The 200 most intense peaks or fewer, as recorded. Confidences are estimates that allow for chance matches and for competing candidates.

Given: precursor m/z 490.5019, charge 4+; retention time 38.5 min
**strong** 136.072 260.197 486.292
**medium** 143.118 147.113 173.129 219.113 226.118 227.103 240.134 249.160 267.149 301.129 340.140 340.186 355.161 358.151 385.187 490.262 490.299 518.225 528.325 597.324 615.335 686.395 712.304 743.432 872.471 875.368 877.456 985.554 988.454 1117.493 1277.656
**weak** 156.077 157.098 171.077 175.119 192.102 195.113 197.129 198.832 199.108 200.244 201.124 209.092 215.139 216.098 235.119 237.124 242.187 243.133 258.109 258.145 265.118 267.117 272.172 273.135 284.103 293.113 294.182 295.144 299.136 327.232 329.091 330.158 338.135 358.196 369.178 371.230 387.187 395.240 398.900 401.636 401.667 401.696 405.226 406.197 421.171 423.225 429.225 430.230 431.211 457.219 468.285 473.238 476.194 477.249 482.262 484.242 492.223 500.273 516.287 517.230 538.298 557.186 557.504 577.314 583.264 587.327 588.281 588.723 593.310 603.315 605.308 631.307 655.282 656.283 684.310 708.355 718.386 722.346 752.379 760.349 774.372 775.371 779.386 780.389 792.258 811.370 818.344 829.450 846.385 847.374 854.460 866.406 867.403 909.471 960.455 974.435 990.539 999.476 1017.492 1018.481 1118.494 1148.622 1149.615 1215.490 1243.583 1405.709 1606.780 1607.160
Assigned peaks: 147.113 is y1 +K | 260.197 is y2 +L | 486.292 is y4 +PE | 615.335 is y5 +E | 743.432 is y6 +K | 872.471 is y7 +E | 985.554 is y8 +I | 1148.622 is y9 +Y | 1277.656 is y10 +E | 1405.709 is y11 +Q | 157.098 is b2 +VG | 457.219 is b4 +YH | 811.370 is b7 +PQE | 974.435 is b8 +Y | 242.187 is y2-H2O | 371.230 is y3-H2O | 468.285 is y4-H2O | 597.324 is y5-H2O | 854.460 is y7-H2O | 429.225 is a4 | 340.186 is int(PEL) | 355.161 is int(PQE) | 358.151 is int(GYH) | 369.178 is int(EKE-H2O) | 387.187 is int(EKE) | 406.197 is int(EYI) | 421.171 is int(QEY) | 484.242 is int(EKEP) | 492.223 is int(HPQE) | 500.273 is int(IEKE) | 518.225 is int(PQEY) | 631.307 is int(PQEYI) | 760.349 is int(PQEYIE) | 430.230 is a4 isotope
Rank 1: VGYHPQEYIEKEPELK 0.99
Modified residues: none | Molecular formula: C90H135N21O28 | Calculated monoisotopic mass: 1957.9785 Da | Mass error: -0.0 ppm | Intensity explained: 38% | Bonds covered: 12 of 15 | Protein: Alpha-1,4 glucan phosphorylase (A0A3Q0KNL7) | Protein positions: 720-735 | Protein's organism: Schistosoma mansoni

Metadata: The sample is from Schistosoma mansoni. Experimental condition: material: esophageal fragment; time: adult, 45 days after mouse infection. Digestion: trypsin.